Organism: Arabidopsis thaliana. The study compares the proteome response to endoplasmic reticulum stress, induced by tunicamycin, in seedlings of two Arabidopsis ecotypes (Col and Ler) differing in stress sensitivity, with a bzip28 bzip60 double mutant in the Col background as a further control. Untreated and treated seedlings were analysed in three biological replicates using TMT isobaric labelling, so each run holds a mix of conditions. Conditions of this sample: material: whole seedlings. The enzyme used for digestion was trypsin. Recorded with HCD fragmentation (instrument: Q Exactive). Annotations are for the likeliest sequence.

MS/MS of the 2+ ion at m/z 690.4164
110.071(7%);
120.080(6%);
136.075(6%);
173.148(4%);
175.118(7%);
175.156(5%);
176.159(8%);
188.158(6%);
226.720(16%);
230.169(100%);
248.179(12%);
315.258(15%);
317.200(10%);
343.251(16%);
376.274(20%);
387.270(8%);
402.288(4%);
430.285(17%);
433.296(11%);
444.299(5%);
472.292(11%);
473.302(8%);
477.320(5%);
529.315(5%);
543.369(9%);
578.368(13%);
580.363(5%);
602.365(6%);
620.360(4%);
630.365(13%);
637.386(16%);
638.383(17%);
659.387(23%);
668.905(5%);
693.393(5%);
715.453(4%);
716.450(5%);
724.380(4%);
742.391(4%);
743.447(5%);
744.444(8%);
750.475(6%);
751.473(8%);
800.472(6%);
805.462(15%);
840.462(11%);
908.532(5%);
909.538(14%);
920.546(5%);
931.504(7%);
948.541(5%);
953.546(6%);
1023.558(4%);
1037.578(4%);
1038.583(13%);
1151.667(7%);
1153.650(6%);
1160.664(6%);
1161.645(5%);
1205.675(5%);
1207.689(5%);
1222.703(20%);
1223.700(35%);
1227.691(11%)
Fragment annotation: 376.27: y1 +K[+229.1629], 433.30: y2 +G, 580.36: y3 +F, 637.39: y4 +G, 750.48: y5 +I, 908.53: y7 +GT, 1037.58: y8 +E, 343.25: b1 +[+229.1629]-L, 472.29: b2 +E, 529.32: b3 +G, 630.37: b4 +T, 743.45: b5 +I, 800.47: b6 +G, 620.36: y4-NH3, 315.26: a1, 444.30: a2, 602.37: a4, 715.45: a5, 120.08: F immonium, 230.17: tag ion, 473.30: b2 isotope
Best candidate: [+229.1629]-LEGTIGFGK[+229.1629]
Chance of being right: 0.99
Modifications: a TMT 6/10/11-plex tag on the N-terminus and a TMT 6/10/11-plex tag on K9; Elemental formula: C58[13C]8H108N12[15N]2O17; Theoretical neutral mass: 1378.8226 Da; Precursor error: -3.1 ppm; Order not shown by the fragments: none